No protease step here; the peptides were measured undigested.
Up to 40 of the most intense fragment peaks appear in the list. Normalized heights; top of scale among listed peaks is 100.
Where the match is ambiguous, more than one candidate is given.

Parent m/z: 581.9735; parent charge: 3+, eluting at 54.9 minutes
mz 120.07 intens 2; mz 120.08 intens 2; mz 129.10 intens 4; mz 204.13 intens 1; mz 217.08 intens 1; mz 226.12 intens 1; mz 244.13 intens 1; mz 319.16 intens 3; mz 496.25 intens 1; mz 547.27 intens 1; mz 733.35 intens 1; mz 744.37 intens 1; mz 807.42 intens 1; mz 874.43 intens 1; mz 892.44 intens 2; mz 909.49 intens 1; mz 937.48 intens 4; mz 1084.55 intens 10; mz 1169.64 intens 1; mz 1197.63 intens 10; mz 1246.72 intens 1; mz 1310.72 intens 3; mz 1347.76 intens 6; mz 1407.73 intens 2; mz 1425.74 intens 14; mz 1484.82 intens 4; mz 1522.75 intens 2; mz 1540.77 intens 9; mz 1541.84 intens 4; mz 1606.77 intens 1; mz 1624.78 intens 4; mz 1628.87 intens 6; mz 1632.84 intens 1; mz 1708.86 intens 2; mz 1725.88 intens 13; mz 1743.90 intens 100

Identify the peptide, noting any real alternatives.
DSGHTLRGLFIIDDKG
Probability: 99%

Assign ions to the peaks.
120.08: F immonium, 204.13: y2, 319.16: y3, 547.27: y5, 807.42: y7, 909.49: a9, 937.48: b9, 1084.55: b10, 1169.64: a11, 1197.63: b11, 1246.72: y11, 1310.72: b12, 1347.76: y12, 1407.73: b13-H2O, 1425.74: b13, 1484.82: y13, 1522.75: b14-H2O, 1540.77: b14, 1541.84: y14, 1628.87: y15, 1743.90: parent

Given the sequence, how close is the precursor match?
Expected m/z 581.9723; deviation +2.0 ppm.